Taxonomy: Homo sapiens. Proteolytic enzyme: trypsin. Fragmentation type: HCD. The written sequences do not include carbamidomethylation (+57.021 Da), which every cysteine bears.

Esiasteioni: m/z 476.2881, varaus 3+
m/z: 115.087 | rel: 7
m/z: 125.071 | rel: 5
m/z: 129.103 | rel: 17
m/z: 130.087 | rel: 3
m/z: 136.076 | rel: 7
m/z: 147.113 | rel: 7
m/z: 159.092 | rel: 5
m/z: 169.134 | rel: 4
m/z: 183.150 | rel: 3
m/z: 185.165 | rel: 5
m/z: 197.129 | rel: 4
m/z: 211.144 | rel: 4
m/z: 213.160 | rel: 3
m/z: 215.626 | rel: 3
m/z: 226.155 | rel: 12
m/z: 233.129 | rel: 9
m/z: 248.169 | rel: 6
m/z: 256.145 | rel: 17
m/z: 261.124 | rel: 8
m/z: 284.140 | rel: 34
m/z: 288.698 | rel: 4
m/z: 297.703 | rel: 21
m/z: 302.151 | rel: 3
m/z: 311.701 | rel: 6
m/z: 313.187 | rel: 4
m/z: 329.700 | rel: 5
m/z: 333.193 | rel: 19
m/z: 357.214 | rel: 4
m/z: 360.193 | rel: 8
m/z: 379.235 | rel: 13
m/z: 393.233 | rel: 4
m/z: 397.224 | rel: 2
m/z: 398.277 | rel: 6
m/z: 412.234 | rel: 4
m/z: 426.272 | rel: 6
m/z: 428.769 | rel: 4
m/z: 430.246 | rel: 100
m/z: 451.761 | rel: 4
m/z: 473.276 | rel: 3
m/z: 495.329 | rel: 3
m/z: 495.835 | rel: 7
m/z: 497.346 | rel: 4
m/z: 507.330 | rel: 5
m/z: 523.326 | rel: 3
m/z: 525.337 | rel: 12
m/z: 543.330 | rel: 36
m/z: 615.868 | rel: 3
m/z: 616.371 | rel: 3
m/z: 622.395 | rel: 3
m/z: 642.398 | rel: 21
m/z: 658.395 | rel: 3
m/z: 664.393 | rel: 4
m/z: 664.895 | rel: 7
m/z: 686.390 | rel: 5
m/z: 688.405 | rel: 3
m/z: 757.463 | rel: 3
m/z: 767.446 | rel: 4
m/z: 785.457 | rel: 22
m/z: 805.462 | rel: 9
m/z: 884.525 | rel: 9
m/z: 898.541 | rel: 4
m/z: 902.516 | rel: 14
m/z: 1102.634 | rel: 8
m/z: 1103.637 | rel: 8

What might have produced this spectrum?
VPKSLPYVLPWK, probability 0.99

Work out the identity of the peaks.
147.113 y1 +K
333.193 y2 +W
430.246 y3 +P
215.626 y3++
543.330 y4 +L
642.398 y5 +V
805.462 y6 +Y
902.516 y7 +P
451.761 y7++
1102.634 y9 +SL
615.868 y10++ +K
664.393 y11++ +P
197.129 b2 +VP
525.337 b5 +KSL
622.395 b6 +P
311.701 b6++
785.457 b7 +Y
393.233 b7++
884.525 b8 +V
129.103 y1-H2O
130.087 y1-NH3
412.234 y3-H2O
313.187 y5-NH3++
507.330 b5-H2O
767.446 b7-H2O
169.134 a2
497.346 a5
757.463 a7
183.150 internal LP-CO
185.165 internal VL-CO
211.144 internal LP
213.160 internal VL
226.155 internal PK
233.129 internal PY-CO
256.145 internal PW-CO
261.124 internal PY
284.140 internal PW
360.193 internal PYV
397.224 internal LPW
426.272 internal PKSL
473.276 internal LPYV
523.326 internal PKSLP
686.390 internal PKSLPY
136.076 Y immonium
159.092 W immonium
616.371 y10++ isotope
1103.637 y9 isotope

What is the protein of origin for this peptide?
Gametocyte-specific factor 1 (GTSF1, Q8WW33), residues 150 to 161.